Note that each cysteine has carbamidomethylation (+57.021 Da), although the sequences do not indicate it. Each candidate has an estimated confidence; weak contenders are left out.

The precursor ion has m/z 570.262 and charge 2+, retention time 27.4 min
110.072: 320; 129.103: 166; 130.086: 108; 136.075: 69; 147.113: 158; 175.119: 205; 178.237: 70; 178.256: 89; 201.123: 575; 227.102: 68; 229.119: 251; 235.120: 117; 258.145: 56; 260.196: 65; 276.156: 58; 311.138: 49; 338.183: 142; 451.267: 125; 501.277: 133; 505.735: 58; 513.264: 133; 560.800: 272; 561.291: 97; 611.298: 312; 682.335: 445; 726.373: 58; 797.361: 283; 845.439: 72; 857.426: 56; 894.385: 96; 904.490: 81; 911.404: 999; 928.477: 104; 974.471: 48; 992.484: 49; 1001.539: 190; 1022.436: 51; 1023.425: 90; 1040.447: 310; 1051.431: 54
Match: VENDACLYR
How sure: 0.99
Other contenders: none in contention
PTMs: only the fixed ones | Elemental formula: C47H74N14O17S | Explained intensity: 59% | Precursor neutral mass: 1138.509 Da | Order not shown by the fragments: none
Annotation:
110.072: 320 "unassigned"; 129.103: 166 "unassigned"; 130.086: 108 "unassigned"; 136.075: 69 "Y immonium"; 147.113: 158 "unassigned"; 175.119: 205 "y1"; 178.237: 70 "unassigned"; 178.256: 89 "unassigned"; 201.123: 575 "a2"; 227.102: 68 "unassigned"; 229.119: 251 "b2"; 235.120: 117 "unassigned"; 258.145: 56 "unassigned"; 260.196: 65 "unassigned"; 276.156: 58 "unassigned"; 311.138: 49 "unassigned"; 338.183: 142 "y2"; 451.267: 125 "y3"; 501.277: 133 "unassigned"; 505.735: 58 "unassigned"; 513.264: 133 "unassigned"; 560.800: 272 "unassigned"; 561.291: 97 "unassigned"; 611.298: 312 "y4"; 682.335: 445 "y5"; 726.373: 58 "unassigned"; 797.361: 283 "y6"; 845.439: 72 "unassigned"; 857.426: 56 "unassigned"; 894.385: 96 "y7-NH3"; 904.490: 81 "unassigned"; 911.404: 999 "y7"; 928.477: 104 "unassigned"; 974.471: 48 "unassigned"; 992.484: 49 "unassigned"; 1001.539: 190 "unassigned"; 1022.436: 51 "y8-H2O"; 1023.425: 90 "y8-NH3"; 1040.447: 310 "y8"; 1051.431: 54 "unassigned"

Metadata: Sample: Moorella thermoacetica ATCC 39073. Conditions of this sample: strain: ATCC 39073. Proteins were subjected to digestion with trypsin. Recorded with HCD fragmentation (instrument: Orbitrap Fusion Lumos).